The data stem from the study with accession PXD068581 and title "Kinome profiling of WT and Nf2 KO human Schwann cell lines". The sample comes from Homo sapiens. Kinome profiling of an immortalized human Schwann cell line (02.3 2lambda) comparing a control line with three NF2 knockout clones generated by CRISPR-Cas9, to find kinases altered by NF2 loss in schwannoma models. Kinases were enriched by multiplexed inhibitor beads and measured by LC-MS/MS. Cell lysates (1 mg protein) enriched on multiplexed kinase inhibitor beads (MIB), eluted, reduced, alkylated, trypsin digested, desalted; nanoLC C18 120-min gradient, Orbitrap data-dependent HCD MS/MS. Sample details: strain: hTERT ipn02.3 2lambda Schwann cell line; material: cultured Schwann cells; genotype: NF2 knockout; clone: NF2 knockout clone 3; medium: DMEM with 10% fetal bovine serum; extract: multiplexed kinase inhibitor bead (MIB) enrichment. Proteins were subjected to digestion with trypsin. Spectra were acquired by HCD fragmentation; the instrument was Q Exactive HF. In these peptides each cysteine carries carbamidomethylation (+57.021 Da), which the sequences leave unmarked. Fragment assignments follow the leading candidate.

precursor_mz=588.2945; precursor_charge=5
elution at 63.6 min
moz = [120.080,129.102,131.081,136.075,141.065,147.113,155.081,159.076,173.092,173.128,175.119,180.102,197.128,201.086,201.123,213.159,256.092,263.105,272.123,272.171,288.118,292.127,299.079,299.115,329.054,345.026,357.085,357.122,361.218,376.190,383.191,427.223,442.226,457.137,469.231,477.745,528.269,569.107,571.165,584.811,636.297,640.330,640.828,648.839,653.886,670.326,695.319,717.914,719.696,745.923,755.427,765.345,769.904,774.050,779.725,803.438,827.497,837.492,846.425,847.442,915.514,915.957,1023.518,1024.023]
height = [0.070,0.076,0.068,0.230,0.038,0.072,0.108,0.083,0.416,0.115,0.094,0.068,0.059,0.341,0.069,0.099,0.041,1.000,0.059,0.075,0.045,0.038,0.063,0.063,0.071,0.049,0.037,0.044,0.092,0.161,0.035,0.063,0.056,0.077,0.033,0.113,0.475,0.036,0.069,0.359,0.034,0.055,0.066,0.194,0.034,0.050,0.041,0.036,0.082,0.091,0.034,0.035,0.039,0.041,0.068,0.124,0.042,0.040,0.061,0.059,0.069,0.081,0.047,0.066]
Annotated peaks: immonium Y 136.08, a2 173.09, SL-CO internal 173.13, y1 175.12, b2 201.09, SL internal 201.12, b3 272.12, AES internal 288.12, YQ internal 292.13, y3 361.22, y8^2 442.23, y9-NH3^2 469.23, y9^2 477.75, y10^2 528.27, y11^2 584.81, y12-NH3^2 640.33, y12-NH3^2+i 640.83, y12^2 648.84, y6 670.33, y14^2 769.90, y20^3 779.73, y22^3 846.43, y16^2 915.96, y18^2 1023.52, y18^2+i 1024.02
Top hit: AEAESLYQSKYEELQITAGRHGDSVR
Confidence in the match: 90%
Calculated mass: 2936.4264 Da | Precursor error: +3.3 ppm | Explained intensity: 49% | Bonds covered: 15 of 25 | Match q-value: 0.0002 | Protein: Keratin, type II cytoskeletal 1 (KRT1, P04264) | Location: 367-392 | Order taken from the database: A1-E2, S5-L6, Y7-Q8, S9-K10, Y11-E12, E13-L14, G19-R20, H21-D23, S24-V25